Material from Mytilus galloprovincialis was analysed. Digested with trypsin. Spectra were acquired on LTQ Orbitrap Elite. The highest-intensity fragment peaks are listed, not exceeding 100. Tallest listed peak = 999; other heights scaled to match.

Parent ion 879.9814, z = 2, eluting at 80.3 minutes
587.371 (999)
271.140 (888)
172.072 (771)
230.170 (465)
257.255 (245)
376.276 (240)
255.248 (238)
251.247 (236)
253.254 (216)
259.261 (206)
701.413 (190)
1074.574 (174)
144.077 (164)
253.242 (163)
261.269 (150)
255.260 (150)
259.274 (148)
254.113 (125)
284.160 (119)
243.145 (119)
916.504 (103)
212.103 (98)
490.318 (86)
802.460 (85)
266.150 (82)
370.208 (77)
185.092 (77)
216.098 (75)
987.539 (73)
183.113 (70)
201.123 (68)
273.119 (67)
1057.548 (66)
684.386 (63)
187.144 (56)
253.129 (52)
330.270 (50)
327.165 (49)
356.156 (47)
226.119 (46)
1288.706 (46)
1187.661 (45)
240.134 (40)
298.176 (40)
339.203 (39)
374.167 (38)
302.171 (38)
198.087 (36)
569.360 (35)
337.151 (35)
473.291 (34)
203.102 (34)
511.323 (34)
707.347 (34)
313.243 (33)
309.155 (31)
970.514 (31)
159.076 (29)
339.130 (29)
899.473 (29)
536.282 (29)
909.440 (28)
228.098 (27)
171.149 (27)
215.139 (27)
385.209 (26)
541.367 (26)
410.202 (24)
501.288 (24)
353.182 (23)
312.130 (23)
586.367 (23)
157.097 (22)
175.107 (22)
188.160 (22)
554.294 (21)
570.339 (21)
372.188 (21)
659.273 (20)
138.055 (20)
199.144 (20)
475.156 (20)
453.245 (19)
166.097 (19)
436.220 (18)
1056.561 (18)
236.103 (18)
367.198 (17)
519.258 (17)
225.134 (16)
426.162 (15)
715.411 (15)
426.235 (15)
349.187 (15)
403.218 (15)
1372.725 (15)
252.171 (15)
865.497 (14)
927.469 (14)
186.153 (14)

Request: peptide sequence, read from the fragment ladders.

Since the precursor at m/z 879.9814 has charge 2+, its neutral mass is 1757.948 Da.

Series: y; read from: C-terminus; start: water plus a proton (19.018):
y1 376.276: +357.258 = K(+229.16)
y2 490.318: +114.042 = N
y3 587.371: +97.053 = P
y4 701.413: +114.042 = N
y5 802.460: +101.047 = T
y6 916.504: +114.044 = N
y7 987.539: +71.035 = A
y8 1074.574: +87.035 = S
y9 1187.661: +113.087 = L/I
y10 1288.706: +101.045 = T
Whole peptide (MH+) minus the last y ion: 470.25 = a stretch of undetermined residues

b series, reading in from the N-terminus, initial value a proton (1.007):
b2 172.072: +171.065 = a gap that fits G + N (order open)
b3 271.140: +99.068 = V
b4 370.208: +99.068 = V

Between the cleavages of b 370.208 and y 1288.706, by the precursor mass: 101.05 = T

From these steps alone: <gap 171.065>VVTTLSANTNPNK(tmt). L is written for L/I.

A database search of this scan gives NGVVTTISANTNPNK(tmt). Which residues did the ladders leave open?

171.065 Da is NG, whose residues add up to 171.064.
The whole peptide comes to 1757.947 Da, against 1757.948 measured.

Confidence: 0.99
Ion assignments: {"144.08": "a2", "157.10": "int. GV", "159.08": "int. SA", "171.15": "int. VV-CO", "172.07": "b2", "175.11": "int. TT-CO", "183.11": "int. VT-H2O", "185.09": "int. TT-H2O", "187.14": "int. TI-CO", "198.09": "int. NT-H2O", "199.14": "int. VV", "201.12": "int. VT", "203.10": "int. TT", "212.10": "int. NP", "215.14": "int. TI", "216.10": "int. NT", "230.17": "tag ion", "243.15": "a3", "253.13": "b3-H2O", "254.11": "b3-NH3", "271.14": "b3", "273.12": "int. SAN", "284.16": "int. VTT-H2O", "302.17": "int. VTT", "353.18": "b4-NH3", "370.21": "b4", "374.17": "int. SANT", "376.28": "y1", "403.22": "int. TTIS", "453.25": "b5-H2O", "473.29": "y2-NH3", "490.32": "y2", "554.29": "b6-H2O", "569.36": "y3-H2O", "570.34": "y3-NH3", "587.37": "y3", "684.39": "y4-NH3", "701.41": "y4", "802.46": "y5", "899.47": "y6-NH3", "916.50": "y6", "970.51": "y7-NH3", "987.54": "y7", "1056.56": "y8-H2O", "1057.55": "y8-NH3", "1074.57": "y8", "1187.66": "y9", "1288.71": "y10", "1372.73": "y11-NH3"}